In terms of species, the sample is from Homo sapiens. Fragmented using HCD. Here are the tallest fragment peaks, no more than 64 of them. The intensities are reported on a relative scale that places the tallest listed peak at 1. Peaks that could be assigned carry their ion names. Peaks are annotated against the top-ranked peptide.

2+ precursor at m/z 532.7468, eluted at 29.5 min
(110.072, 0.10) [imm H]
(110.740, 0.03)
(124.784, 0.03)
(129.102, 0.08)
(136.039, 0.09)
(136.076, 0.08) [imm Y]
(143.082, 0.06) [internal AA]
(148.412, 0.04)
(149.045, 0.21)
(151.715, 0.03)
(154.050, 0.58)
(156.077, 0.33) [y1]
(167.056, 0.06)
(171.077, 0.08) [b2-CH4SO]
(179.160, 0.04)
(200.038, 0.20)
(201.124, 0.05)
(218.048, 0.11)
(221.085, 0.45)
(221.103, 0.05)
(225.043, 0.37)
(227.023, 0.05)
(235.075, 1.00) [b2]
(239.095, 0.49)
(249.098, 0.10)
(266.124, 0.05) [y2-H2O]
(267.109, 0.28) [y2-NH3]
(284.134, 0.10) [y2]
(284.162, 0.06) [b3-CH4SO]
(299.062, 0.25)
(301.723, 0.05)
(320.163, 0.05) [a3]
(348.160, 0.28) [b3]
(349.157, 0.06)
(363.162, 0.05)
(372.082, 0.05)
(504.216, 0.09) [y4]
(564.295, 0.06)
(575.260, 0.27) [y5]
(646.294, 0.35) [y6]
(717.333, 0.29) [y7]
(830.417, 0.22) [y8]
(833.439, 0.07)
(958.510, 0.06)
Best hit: SM[Oxidation]IAAAGYQH - 0.99
Modifications: oxidation on M2 | Monoisotopic mass: 1063.4757 Da | Bonds covered: 7 of 9 | From protein: Target of rapamycin complex subunit LST8 (MLST8, Q9BVC4) | Observed mass: 1063.479 Da | Order not fixed by the main ion series: S1-M2, G7-Y8